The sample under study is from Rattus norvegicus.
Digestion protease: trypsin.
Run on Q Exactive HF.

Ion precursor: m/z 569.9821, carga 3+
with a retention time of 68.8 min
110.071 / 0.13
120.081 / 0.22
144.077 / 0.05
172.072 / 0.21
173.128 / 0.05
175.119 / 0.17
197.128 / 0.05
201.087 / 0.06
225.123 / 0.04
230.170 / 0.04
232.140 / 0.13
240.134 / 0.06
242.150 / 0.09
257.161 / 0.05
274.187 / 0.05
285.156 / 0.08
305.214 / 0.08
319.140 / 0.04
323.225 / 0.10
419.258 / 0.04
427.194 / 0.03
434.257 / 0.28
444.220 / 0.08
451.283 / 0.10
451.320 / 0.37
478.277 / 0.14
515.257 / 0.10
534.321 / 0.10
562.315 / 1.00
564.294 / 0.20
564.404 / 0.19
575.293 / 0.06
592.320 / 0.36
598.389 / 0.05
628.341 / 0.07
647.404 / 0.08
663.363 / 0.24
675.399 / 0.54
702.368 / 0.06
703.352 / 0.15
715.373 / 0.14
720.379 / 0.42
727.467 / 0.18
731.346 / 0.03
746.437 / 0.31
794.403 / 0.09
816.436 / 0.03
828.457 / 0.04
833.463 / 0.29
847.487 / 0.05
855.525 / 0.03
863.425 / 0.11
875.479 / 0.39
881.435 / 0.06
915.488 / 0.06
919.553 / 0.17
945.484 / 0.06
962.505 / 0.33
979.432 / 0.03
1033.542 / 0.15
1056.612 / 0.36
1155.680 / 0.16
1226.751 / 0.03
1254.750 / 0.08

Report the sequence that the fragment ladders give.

The precursor ion at m/z 569.9821 carries charge 3+, so its neutral mass is 1706.924 Da.

y series, C-terminal end first, starting from the mass of water plus a proton (19.018):
y1 175.119: +156.101 = R
y2 274.187: +99.068 = V
y4 478.277: +204.090 = possibly F + G
y5 592.320: +114.043 = N
y6 720.379: +128.059 = Q
y7 833.463: +113.084 = L/I
y8 962.505: +129.042 = E
y9 1033.542: +71.037 = A
From: last y ion; to: whole peptide (MH+); difference: 674.39 = a gap, not read here

Start at 1.007 (a proton) and follow the b series from the N-terminus:
b1 434.257: +433.250 = E with the terminal +304.21
b2 562.315: +128.058 = Q
b3 675.399: +113.084 = L/I
b4 746.437: +71.038 = A
b5 875.479: +129.042 = E

Combined: [TMTpro]-EQLAELQN[gap 204.090]VR. These steps give only the mass of each gap. I and L are not distinguished.

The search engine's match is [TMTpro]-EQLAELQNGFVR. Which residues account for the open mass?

204.090 = GF (calculated 204.090)
Total: 1706.928 Da calculated, 1706.924 Da from the precursor.

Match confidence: 99%
Assigned peaks: 120.081: F immonium | 144.077: internal NG-28 | 172.072: internal NG | 175.119: y(1) | 201.087: internal AE | 242.150: internal QL | 257.161: y(2)-17 | 274.187: y(2) | 305.214: tag ion | 319.140: internal NGF | 434.257: b(1) | 478.277: y(4) | 534.321: a(2) | 562.315: b(2) | 575.293: y(5)-17 | 592.320: y(5) | 647.404: a(3) | 675.399: b(3) | 703.352: y(6)-17 | 720.379: y(6) | 746.437: b(4) | 816.436: y(7)-17 | 833.463: y(7) | 847.487: a(5) | 875.479: b(5) | 945.484: y(8)-17 | 962.505: y(8) | 1033.542: y(9)